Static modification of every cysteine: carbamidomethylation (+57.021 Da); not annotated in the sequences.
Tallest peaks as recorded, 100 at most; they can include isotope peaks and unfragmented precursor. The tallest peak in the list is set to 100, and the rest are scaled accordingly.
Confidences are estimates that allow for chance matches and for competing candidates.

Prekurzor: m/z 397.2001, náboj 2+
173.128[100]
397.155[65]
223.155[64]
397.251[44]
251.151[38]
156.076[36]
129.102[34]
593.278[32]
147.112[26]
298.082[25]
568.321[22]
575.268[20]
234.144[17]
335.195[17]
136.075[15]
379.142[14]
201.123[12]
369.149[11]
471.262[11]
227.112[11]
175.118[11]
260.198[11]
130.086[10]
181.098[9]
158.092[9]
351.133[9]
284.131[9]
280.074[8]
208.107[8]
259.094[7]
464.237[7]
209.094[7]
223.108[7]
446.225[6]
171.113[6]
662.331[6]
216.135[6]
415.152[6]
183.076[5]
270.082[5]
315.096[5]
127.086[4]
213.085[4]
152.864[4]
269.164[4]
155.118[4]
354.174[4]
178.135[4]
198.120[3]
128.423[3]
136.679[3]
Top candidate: SLEETSK [very strong]
Modifications: none
Formula: C32H56N8O15
Theoretical neutral mass: 792.3865 Da
Precursor error: -1.1 ppm
Intensity explained: 36%
Cleavages seen: 5 of 6
From protein: Ankyrin-3 (Ank3, G5E8K5)
Species: Mus musculus
Neutral mass: 792.386 Da
Order not shown by the fragments: S1-L2
Peak labels: y1-H2O = 129.102 | y1-NH3 = 130.086 | y1 = 147.112 | a2 = 173.128 | b2 = 201.123 | y2-H2O = 216.135 | y2 = 234.144 | y3 = 335.195 | y4-H2O = 446.225 | y4 = 464.237 | y5-H2O = 575.268 | y5 = 593.278

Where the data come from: Organism of origin: Mus musculus. Experimental condition: material: liver; extract: carbamyl-lysine peptide immunoenrichment. The sample was digested using trypsin. These are HCD spectra acquired on Orbitrap Fusion Lumos.